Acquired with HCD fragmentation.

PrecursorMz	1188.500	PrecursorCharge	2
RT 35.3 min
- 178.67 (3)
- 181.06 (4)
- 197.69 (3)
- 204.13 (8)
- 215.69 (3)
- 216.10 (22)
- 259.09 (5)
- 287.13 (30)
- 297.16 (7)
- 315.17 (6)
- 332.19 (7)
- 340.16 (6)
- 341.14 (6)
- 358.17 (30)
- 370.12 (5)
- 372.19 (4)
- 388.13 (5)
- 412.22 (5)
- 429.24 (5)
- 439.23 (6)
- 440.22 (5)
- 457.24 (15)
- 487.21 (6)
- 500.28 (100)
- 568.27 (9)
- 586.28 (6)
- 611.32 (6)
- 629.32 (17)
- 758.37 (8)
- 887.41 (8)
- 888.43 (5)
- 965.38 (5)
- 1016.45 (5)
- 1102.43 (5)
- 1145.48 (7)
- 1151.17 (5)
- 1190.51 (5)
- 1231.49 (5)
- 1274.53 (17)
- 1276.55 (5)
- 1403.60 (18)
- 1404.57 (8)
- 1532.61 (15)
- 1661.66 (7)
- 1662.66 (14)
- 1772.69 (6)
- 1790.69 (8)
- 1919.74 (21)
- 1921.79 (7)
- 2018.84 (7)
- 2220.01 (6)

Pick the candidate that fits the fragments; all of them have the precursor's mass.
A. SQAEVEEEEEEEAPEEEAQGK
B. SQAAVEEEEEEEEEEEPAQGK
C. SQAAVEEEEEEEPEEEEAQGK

Best fit: B

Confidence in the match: near certain
Peak assignments:
204.13: y2
332.19: y3
500.28: y5
629.32: y6
758.37: y7
887.41: y8
1016.45: y9
1145.48: y10
1274.53: y11
1403.60: y12
1532.61: y13
1661.66: y14
1790.69: y15
1919.74: y16
2018.84: y17
216.10: b2
287.13: b3
358.17: b4
457.24: b5
586.28: b6
1102.43: b10
1231.49: b11
315.17: y3-NH3
611.32: y6-H2O
1772.69: y15-H2O
340.16: b4-H2O
341.14: b4-NH3
439.23: b5-H2O
440.22: b5-NH3
568.27: b6-H2O
429.24: a5
259.09: internal EE
297.16: internal PAQ
370.12: internal EEE-H2O
388.13: internal EEE
1662.66: y14 isotope